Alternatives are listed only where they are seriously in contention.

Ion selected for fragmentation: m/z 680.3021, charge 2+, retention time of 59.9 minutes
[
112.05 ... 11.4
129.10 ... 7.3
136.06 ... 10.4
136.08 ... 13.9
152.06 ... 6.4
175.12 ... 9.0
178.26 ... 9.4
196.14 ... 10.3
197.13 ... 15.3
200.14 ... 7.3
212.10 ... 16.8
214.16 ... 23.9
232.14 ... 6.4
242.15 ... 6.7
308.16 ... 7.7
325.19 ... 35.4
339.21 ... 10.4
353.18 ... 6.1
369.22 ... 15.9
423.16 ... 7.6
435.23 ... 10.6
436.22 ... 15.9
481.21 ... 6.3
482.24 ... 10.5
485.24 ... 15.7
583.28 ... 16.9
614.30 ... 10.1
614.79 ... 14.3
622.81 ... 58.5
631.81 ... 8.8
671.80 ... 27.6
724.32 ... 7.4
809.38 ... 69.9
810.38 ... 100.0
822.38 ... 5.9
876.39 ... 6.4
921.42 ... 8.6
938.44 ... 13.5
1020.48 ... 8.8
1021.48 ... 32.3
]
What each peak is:
| m/z | ion |
|---|---|
| 175.12 | y1 |
| 232.14 | y2 |
| 482.24 | y4 |
| 583.28 | y5 |
| 809.38 | y7 |
| 242.15 | b2 |
| 423.16 | b3 |
| 1020.48 | y9-H3PO4 |
| 325.19 | b3-H3PO4 |
| 214.16 | a2 |
| 136.08 | immonium Y |
Proposed peptide: QLT[Phospho]QPETSYGR
Confidence: 0.99
Other contenders: none in contention
Mods: phosphorylation on T3
Formula: C54H87N16O23P
Calculated monoisotopic mass: 1358.5868 Da
Precursor error: +2.1 ppm
Explained intensity: 30%
Backbone bonds with an ion: 7 of 10
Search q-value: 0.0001
Protein: Drebrin-like protein (Dbnl, Q62418)
Position in protein: 297-307

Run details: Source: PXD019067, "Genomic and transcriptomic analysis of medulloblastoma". Sample origin: Mus musculus. Recorded for this sample: material: cerebellar neural progenitor cells (primary culture); extract: phosphopeptides. Cleavage enzyme: trypsin. Data acquired on LTQ Orbitrap Elite.